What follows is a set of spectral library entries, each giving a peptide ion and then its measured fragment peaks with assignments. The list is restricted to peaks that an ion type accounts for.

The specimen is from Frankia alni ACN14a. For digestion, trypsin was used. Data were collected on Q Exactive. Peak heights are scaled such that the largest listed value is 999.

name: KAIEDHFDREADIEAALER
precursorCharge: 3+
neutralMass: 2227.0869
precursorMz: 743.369
mz_values: [1050.5015, 1014.9843, 958.4452, 893.9231, 836.4084, 801.4469, 767.8800, 737.6971, 737.3680, 714.3345, 700.6676, 688.3652, 676.9924, 636.8300, 559.3204, 557.2949, 200.1393, 185.1286, 183.1133, 175.1190, 157.1332]
intensity_values: [755, 767, 661, 404, 955, 514, 224, 500, 132, 279, 155, 202, 208, 339, 244, 278, 170, 406, 322, 999, 209]
assignment: ["y18^2", "y17^2", "y16^2", "y15^2", "y14^2", "y7", "y13^2", "p-NH3^3", "p-H2O^3", "b12^2", "y18^3", "y6", "y17^3", "y11^2", "y5", "b5", "b2", "internal-AI", "b2-NH3", "y1", "internal-AI-CO"]
How sure: 0.99

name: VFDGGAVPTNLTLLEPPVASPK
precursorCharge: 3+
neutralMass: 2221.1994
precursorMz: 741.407
mz_values: [1154.5825, 1151.6689, 1050.6185, 958.4696, 937.5361, 824.4515, 806.4420, 695.4089, 646.3196, 618.3247, 598.3589, 547.2503, 527.2827, 452.2505, 426.2353, 384.2256, 365.2192, 348.2082, 331.1970, 313.1505, 301.1147, 295.1406, 285.1565, 247.1438, 244.1652, 228.1340, 227.1750, 219.1493, 215.1394, 199.1803, 197.1287, 171.1130, 169.1334]
intensity_values: [92, 89, 104, 61, 245, 255, 106, 999, 196, 51, 100, 137, 67, 131, 80, 62, 70, 126, 74, 96, 92, 61, 72, 96, 65, 50, 58, 201, 64, 83, 75, 61, 76]
assignment: ["b12-H2O", "y11", "y10", "b10", "y9", "y8", "y8-H2O", "y7", "b7", "a7", "y6", "b6", "internal-PTNLT", "internal-PPVAS", "internal-PTNL", "y4-H2O", "internal-PPVA", "y7^2", "y3", "internal-PTN", "internal-DGGA", "internal-PTN-H2O", "internal-GGAV", "b2", "y2", "internal-NL", "internal-LL", "a2", "internal-LT", "internal-LL-CO", "internal-VP", "internal-AV", "internal-VP-CO"]
How sure: 0.99

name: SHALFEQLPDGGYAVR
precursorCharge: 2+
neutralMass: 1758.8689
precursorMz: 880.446
mz_values: [1535.7892, 1464.7465, 1351.6638, 1204.5958, 1186.5850, 1075.5537, 1058.5226, 1057.5511, 947.4941, 926.4735, 898.4807, 871.4308, 836.9296, 834.4105, 817.3873, 813.3882, 685.3323, 667.3192, 622.3320, 556.2867, 528.2900, 409.2199, 381.2249, 296.1353, 278.1244, 225.0983, 209.1039, 207.0867, 197.1032, 175.1191, 136.0761]
intensity_values: [371, 314, 516, 375, 40, 271, 69, 43, 277, 195, 63, 55, 38, 858, 34, 207, 169, 35, 492, 174, 78, 383, 83, 999, 117, 841, 78, 34, 79, 214, 51]
assignment: ["y14", "y13", "y12", "y11", "y11-H2O", "y10", "y10-NH3", "y10-H2O", "y9", "b8", "a8", "p-H2O^2", "y15^2", "y8", "y8-NH3", "b7", "b6", "b6-H2O", "y6", "b5", "a5", "b4", "a4", "b3", "b3-H2O", "b2", "internal-HA", "b2-H2O", "a2", "y1", "imm(Y)"]
How sure: 0.99

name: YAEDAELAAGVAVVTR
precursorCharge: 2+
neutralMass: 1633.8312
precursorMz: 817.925
mz_values: [1271.7057, 1156.6477, 1085.6285, 956.5931, 843.5018, 772.4691, 701.4332, 545.3448, 479.1751, 316.1133, 235.1078, 207.1131, 175.1191, 136.0759]
intensity_values: [176, 193, 360, 557, 999, 772, 536, 178, 127, 220, 329, 274, 347, 390]
assignment: ["y13", "y12", "y11", "y10", "y9", "y8", "y7", "y5", "b4", "internal-AED", "b2", "a2", "y1", "imm(Y)"]
How sure: 0.99

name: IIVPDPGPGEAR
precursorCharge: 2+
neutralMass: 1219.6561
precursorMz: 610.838
mz_values: [994.5007, 895.4277, 798.3790, 683.3477, 586.2949, 529.2745, 497.7516, 448.2173, 399.6898, 342.1774, 326.2437, 312.1541, 246.1565, 227.1756, 213.0873, 199.1807, 185.0922, 175.1190, 155.0816, 102.0554, 86.0972]
intensity_values: [51, 255, 37, 999, 49, 44, 86, 142, 25, 344, 46, 28, 52, 759, 150, 424, 61, 86, 25, 27, 234]
assignment: ["y10", "y9", "y8", "y7", "y6", "y5", "y10^2", "y9^2", "y8^2", "y7^2", "b3", "internal-VPD", "y2", "b2", "internal-PD", "a2", "internal-PD-CO", "y1", "internal-PG", "imm(E)", "imm(L/I)"]
How sure: 0.99

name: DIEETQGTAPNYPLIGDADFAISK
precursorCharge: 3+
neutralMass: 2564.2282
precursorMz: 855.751
mz_values: [1621.8218, 1620.8258, 1409.7367, 1319.5757, 1246.6696, 1149.6144, 1036.5325, 945.4153, 927.4050, 923.4481, 874.3726, 866.4276, 810.9194, 751.3991, 716.3071, 705.3726, 699.2831, 698.2966, 680.3680, 623.8375, 588.2528, 585.3055, 570.2432, 565.3353, 496.2764, 487.2039, 446.2046, 418.2661, 375.1664, 360.1405, 358.1615, 347.2287, 342.1287, 334.1401, 324.2287, 283.1406, 259.0919, 241.0818, 234.1450, 230.1136, 229.1174, 212.1032, 211.1442, 201.1236, 183.1493]
intensity_values: [60, 55, 52, 94, 690, 196, 512, 131, 231, 999, 68, 172, 73, 168, 65, 63, 49, 50, 77, 202, 111, 77, 107, 183, 52, 121, 61, 109, 226, 53, 180, 113, 71, 59, 56, 56, 127, 49, 220, 67, 238, 403, 333, 499, 295]
assignment: ["y15 13C", "y15", "y13", "b12", "y12", "y11", "y10", "b9", "b9-H2O", "y9", "b8", "y8", "y15^2", "y7", "b6", "y13^2", "b6-NH3", "b6-H2O", "y6", "y12^2", "b5", "internal-PNYPL", "b5-H2O", "y5", "internal-PLIGD", "b4", "internal-APNY", "y4", "internal-PNY", "internal-EET", "b3", "y3", "internal-EET-H2O", "internal-ADF", "internal-PLI", "internal-APN", "internal-EE", "internal-EE-H2O", "y2", "internal-TQ", "b2", "internal-PN", "internal-PL", "a2", "internal-PL-CO"]
How sure: 0.99